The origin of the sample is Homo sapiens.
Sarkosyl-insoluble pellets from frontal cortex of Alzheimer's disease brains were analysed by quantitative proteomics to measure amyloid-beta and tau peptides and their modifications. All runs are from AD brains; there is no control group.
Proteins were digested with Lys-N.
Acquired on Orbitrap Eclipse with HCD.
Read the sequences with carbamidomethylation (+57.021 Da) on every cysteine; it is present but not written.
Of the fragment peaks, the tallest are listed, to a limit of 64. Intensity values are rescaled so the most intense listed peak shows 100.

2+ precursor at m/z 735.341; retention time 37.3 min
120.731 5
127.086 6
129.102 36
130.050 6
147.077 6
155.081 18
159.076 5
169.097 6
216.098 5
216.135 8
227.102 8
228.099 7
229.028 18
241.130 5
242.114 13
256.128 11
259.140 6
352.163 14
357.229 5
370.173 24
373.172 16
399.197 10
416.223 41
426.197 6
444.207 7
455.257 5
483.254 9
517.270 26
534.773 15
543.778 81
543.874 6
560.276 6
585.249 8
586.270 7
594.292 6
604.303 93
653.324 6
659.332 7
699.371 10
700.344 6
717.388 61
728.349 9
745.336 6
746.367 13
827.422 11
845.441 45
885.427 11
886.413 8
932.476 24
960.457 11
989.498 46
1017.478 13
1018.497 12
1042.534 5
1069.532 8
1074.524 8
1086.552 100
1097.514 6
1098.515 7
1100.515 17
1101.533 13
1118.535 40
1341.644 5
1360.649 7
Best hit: KQEAELGEPDPEQ - 90%
Mods: none
Calculated mass: 1468.6682 Da
Intensity explained: 7%
Bond coverage: 4 of 12
Source protein: Myosin phosphatase Rho-interacting protein (MPRIP, Q6WCQ1)
Residues: 514-526
Species: Homo sapiens
Stretches of unproven order: K1-L6, G7-E8, P9-D10, P11-E12
Ions assigned:
y1-NH3: 130.050
y1: 147.077
y3: 373.172
y5: 585.249
b6: 699.371
b8: 885.427
b10: 1097.514
b10 isotope: 1098.515